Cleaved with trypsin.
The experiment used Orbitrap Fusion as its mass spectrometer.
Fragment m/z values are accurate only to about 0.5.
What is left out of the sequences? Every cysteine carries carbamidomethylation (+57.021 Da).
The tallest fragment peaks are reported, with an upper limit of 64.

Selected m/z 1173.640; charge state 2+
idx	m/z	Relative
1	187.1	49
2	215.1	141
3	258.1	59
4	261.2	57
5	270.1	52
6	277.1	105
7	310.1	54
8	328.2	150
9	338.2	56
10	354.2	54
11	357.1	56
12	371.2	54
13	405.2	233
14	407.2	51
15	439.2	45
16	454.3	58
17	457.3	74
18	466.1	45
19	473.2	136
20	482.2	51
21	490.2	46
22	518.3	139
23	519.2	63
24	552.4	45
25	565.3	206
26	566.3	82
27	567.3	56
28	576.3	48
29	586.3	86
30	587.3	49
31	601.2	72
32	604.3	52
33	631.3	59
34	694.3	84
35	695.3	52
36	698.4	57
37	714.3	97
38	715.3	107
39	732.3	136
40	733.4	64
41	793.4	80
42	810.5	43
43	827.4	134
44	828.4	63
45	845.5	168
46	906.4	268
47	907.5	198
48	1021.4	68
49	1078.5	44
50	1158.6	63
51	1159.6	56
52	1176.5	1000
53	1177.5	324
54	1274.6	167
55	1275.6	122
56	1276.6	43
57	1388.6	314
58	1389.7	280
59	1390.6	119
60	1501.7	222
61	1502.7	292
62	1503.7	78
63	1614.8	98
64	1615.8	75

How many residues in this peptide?
Its length is 21 residues.

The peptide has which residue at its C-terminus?
R = arginine.

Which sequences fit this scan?
TLIFEQIINVPGDIVEAGVYR
Assignment confidence: 98%

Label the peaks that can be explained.
338.2 -> y2; 565.3 -> y5; 694.3 -> y6; 793.4 -> y7; 906.4 -> y8; 1021.4 -> y9; 1078.5 -> y10; 1274.6 -> y12; 1388.6 -> y13; 1501.7 -> y14; 1614.8 -> y15; 215.1 -> b2; 328.2 -> b3; 604.3 -> b5; 732.3 -> b6; 845.5 -> b7; 1158.6 -> y11-NH3; 310.1 -> b3-H2O; 457.3 -> b4-H2O; 586.3 -> b5-H2O; 714.3 -> b6-H2O; 715.3 -> b6-NH3; 827.4 -> b7-H2O; 187.1 -> a2; 576.3 -> a5; 566.3 -> y5 iso1; 733.4 -> b6 iso1; 907.5 -> y8 iso1; 1159.6 -> y11-NH3 iso1; 1275.6 -> y12 iso1; 1389.7 -> y13 iso1; 1615.8 -> y15 iso1

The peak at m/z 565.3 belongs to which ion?
The peak at m/z 565.3 is assigned to y5, which represents the last 5 residues (AGVYR), charge 1+.

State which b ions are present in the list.
b2, b3, b5, b6 and b7.

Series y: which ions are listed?
y2, y5, y6, y7, y8, y9, y10, y12, y13, y14 and y15.

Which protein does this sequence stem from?
dTDP-6-deoxy-L-hexose 3-O-methyltransferase (Tery_3108, Q10ZT3), residues 52 to 72.